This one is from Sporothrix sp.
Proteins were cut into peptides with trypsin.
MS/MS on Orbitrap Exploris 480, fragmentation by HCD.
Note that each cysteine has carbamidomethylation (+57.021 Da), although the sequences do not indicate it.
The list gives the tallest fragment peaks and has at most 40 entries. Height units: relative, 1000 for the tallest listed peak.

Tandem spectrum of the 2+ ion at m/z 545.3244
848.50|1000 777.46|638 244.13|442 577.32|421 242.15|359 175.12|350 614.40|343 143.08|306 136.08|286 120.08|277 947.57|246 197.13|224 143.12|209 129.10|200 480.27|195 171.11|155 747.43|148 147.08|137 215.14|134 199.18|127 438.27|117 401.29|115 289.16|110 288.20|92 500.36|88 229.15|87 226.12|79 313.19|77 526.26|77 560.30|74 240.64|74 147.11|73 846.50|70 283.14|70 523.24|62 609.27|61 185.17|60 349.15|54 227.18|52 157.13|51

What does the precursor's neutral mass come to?
Subtract 1.00728 from the m/z and multiply the result by 2: 1088.634 Da.

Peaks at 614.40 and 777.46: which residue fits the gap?
A difference of 163.06 is observed; it matches tyrosine (Y), residue mass 163.06.

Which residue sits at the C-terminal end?
Residue: arginine (R).

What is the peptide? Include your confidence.
AAVAYNVLLR [99%]

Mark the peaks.
848.50 -> y7 | 777.46 -> y6 | 242.15 -> b3 | 175.12 -> y1 | 614.40 -> y5 | 143.08 -> b2 | 136.08 -> Imm-Y | 947.57 -> y8 | 143.12 -> int. AV-CO | 171.11 -> int. AV | 199.18 -> int. LL-CO | 401.29 -> y3 | 288.20 -> y2 | 500.36 -> y4 | 313.19 -> b4 | 349.15 -> int. AYN | 227.18 -> int. LL